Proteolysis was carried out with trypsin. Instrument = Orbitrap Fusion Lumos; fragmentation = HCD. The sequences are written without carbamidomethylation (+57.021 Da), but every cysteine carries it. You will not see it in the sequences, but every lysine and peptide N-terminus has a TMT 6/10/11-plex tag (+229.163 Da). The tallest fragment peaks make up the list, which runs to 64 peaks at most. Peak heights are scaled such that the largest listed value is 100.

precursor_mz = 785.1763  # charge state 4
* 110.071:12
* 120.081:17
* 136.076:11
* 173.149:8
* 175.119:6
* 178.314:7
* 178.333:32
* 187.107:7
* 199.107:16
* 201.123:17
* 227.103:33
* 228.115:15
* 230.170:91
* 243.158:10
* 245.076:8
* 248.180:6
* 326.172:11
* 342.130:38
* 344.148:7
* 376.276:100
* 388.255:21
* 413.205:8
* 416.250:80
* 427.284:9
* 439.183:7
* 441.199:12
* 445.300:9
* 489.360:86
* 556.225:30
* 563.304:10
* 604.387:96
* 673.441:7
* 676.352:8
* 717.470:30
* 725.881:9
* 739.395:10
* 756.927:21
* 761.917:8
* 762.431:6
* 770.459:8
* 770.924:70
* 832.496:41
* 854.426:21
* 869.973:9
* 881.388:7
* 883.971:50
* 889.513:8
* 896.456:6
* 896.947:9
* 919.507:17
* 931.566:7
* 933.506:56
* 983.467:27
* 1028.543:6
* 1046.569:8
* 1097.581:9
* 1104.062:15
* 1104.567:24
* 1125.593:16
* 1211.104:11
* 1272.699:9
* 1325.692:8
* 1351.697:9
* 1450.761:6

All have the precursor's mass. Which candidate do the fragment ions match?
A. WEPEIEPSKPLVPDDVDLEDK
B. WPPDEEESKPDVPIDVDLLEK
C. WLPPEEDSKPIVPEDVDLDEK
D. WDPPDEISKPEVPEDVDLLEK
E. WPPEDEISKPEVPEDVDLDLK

Final answer: E, WPPEDEISKPEVPEDVDLDLK. b and y ions matched to peaks: 2 for A, 4 for B, 3 for C, 2 for D and 16 for E.

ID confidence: 99%
Fragment assignments: 376.276 y1 | 604.387 y3 | 230.170 tag ion | 489.360 y2 | 416.250 b1 | 770.924 b9 2+ | 933.506 b12 2+ | 883.971 b11 2+ | 832.496 y5 | 342.130 internal-PED | 227.103 internal-PE | 556.225 internal-PEDVD | 717.470 y4 | 983.467 b6 | 1104.567 b15 2+ iso1 | 388.255 a1 | 854.426 b5 | 201.123 internal-IS | 199.107 internal-PE-CO | 1104.062 b15 2+ | 441.199 internal-VPED | 1211.104 b17 2+ | 326.172 internal-PEV | 739.395 b4 | 427.284 internal-SK-H2O | 1272.699 y9 | 445.300 internal-SK | 761.917 b9-H2O 2+ | 1046.569 precursor 3+ | 245.076 internal-ED | 344.148 internal-EDV | 439.183 internal-PPED | 931.566 y6